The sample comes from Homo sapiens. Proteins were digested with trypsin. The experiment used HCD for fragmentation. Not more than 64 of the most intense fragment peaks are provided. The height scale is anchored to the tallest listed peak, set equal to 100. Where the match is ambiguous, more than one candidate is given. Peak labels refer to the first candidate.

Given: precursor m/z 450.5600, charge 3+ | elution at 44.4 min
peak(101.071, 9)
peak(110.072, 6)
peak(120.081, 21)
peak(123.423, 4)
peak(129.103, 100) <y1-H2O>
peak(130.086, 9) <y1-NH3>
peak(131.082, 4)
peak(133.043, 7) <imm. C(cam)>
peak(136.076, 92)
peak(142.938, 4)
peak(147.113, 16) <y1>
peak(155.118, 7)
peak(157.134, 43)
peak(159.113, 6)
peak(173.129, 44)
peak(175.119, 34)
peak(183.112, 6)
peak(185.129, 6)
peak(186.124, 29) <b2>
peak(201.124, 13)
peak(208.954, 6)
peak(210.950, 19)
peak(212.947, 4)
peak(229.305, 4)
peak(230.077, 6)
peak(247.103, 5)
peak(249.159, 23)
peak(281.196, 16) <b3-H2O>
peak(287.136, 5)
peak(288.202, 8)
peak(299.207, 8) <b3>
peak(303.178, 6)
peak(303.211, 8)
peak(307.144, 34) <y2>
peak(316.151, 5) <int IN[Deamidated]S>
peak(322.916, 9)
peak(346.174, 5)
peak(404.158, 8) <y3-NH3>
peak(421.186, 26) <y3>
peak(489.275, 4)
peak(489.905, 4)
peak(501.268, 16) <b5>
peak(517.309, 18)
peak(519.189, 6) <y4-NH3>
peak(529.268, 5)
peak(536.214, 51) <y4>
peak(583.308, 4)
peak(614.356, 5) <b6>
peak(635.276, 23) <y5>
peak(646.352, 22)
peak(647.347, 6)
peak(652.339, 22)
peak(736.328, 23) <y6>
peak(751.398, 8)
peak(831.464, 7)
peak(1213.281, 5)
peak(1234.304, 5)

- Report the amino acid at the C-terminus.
  That is lysine (K).

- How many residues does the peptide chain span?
  Length: 12 residues.

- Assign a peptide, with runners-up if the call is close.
  GKIN[Deamidated]SITVDNC[Carbamidomethyl]K - 90%

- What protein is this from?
  Adenylyl cyclase-associated protein 1 (CAP1, Q01518), residues 365 to 376.

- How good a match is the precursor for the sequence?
  The error is -5.5 ppm, given a calculated m/z of 450.5625.

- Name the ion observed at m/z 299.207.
  The identity of the m/z 299.207 peak is b3: the first 3 residues (GKI), charge 1+.

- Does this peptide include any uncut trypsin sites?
  After K2; 1 in total.